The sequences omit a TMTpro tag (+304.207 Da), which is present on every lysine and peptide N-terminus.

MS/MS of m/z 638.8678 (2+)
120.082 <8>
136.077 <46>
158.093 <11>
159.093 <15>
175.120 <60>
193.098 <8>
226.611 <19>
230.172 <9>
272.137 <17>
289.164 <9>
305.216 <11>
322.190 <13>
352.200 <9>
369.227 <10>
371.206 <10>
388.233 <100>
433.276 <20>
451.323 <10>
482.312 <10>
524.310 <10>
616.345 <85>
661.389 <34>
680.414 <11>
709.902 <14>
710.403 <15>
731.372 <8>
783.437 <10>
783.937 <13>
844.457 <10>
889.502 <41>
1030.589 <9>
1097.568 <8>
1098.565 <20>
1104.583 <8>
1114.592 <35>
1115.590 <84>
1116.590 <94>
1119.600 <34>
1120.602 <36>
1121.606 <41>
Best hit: QIDLDVNR
Reliability: secure
Modified residues: only the fixed ones; Mass error: +8.1 ppm; Matched intensity: 41%; Backbone bonds with an ion: 6 of 7; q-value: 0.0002; Taxon: Mus musculus; Precursor neutral mass: 1275.721 Da
Peaks accounted for:
y1 175.120
y2 289.164
y3 388.233
y5 616.345
y6 731.372
y7 844.457
b1 433.276
b3 661.389
b5 889.502
y1-NH3 158.093
y2-NH3 272.137
y3-NH3 371.206
tag ion 305.216

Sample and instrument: The material is from Mus musculus. Sample conditions: run type: fraction series; material: neocortex; fraction: basic pH fraction 54. For digestion, trypsin was used. Spectra were acquired by HCD fragmentation; the instrument was Orbitrap Exploris 480.